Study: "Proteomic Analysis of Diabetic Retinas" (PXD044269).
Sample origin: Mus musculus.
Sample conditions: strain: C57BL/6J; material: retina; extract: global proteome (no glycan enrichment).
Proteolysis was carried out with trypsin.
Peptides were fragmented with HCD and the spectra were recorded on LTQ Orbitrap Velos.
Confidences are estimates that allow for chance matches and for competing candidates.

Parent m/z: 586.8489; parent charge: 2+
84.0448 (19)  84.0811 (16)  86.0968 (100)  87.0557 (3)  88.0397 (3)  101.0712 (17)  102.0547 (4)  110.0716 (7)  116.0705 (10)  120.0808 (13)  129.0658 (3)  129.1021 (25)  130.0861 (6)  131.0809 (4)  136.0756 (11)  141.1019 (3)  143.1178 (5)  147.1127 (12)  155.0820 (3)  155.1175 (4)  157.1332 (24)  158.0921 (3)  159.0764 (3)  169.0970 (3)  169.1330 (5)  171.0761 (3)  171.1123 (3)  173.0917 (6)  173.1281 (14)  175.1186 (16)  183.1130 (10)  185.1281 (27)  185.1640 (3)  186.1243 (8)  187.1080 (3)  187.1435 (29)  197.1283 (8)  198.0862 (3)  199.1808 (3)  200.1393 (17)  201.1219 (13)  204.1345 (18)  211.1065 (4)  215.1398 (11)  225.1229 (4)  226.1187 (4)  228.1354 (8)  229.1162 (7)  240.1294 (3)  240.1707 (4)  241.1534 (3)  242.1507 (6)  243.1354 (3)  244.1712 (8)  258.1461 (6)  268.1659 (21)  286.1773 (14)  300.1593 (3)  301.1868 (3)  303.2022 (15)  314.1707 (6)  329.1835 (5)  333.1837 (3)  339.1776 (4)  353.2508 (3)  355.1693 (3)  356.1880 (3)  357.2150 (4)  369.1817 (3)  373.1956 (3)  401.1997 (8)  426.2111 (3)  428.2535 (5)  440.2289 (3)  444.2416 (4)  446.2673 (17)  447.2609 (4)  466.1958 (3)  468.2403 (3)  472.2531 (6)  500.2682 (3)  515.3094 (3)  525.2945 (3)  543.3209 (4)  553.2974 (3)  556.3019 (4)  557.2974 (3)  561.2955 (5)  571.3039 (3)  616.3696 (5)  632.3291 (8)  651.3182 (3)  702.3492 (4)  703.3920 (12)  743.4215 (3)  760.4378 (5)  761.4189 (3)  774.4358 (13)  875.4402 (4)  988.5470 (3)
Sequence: IATLASGLE(+14.02)VGK
Probability correct: 0.90
Could also be: none close
Modifications: methylation on E9; Molecular formula: C52H93N13O17; Theoretical neutral mass: 1171.6812 Da; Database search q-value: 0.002; Source protein: Sodium/potassium-transporting ATPase subunit alpha-3 (Atp1a3, Q6PIC6); Protein positions: 260-271; Taxon: Mus musculus; Measured neutral mass: 1171.683 Da; Order not shown by the fragments: I1-A2, G7-L8
Matched peaks: imm. L/I 86.0968 | b2 185.1281 | y1-H2O 129.1021 | a2 157.1332 | b3-H2O 268.1659 | y2 204.1345 | y4 446.2673 | imm. K-NH3 84.0811 | y3 303.2022 | b3 286.1773 | y8 774.4358 | y7 703.3920 | y1 147.1127 | y2-H2O 186.1243 | internal SGL 258.1461 | y1-NH3 130.0861 | internal GLE(+14.02) 314.1707 | y6 616.3696 | y4-H2O 428.2535 | internal LASG 329.1835 | internal ATLA 357.2150 | y2-NH3 187.1080